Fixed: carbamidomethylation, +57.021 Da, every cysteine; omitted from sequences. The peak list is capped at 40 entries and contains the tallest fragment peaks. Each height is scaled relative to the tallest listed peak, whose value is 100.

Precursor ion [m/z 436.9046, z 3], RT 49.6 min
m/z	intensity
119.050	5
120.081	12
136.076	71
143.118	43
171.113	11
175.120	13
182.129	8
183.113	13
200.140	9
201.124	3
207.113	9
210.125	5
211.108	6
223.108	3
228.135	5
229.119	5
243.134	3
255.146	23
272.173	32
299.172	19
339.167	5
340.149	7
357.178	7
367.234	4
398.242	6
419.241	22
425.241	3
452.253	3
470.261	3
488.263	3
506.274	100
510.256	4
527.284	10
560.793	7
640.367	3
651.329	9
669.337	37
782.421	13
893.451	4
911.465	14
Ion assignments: y1 +R (175.12); y2 +P (272.17); y3 +F (419.24); y3(2+) (210.13); y4 +S (506.27); y5 +Y (669.34); y6 +L (782.42); y7 +E (911.47); b2 +GI (171.11); b3 +Q (299.17); b4 +V (398.24); b5 +E (527.28); b6 +L (640.37); y2-17 (255.15); y4-18 (488.26); y5-18 (651.33); y7-18 (893.45); y9-18(2+) (560.79); b5-17 (510.26); a2 (143.12); internal-QV-28 (200.14); internal-VE-28 (201.12); internal-VE-18 (211.11); internal-QV (228.14); internal-VE (229.12); internal-EL (243.13); internal-QVE-18 (339.17); internal-QVE (357.18); internal-IQVE (470.26); immonium F (120.08); immonium Y (136.08)
Proposed peptides: {"GIQVELYSFPR": "99%"}
Elemental formula: C61H93N15O17
Precursor mass error: +3.5 ppm
Explained intensity: 90%
Bond coverage: 9 of 10
Protein: Vascular cell adhesion protein 1 (VCAM1, P19320)
Position in protein: 395-405
Taxon: Homo sapiens

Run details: The biological material was derived from Homo sapiens. Protein digestion was performed with trypsin. Fragmentation | HCD.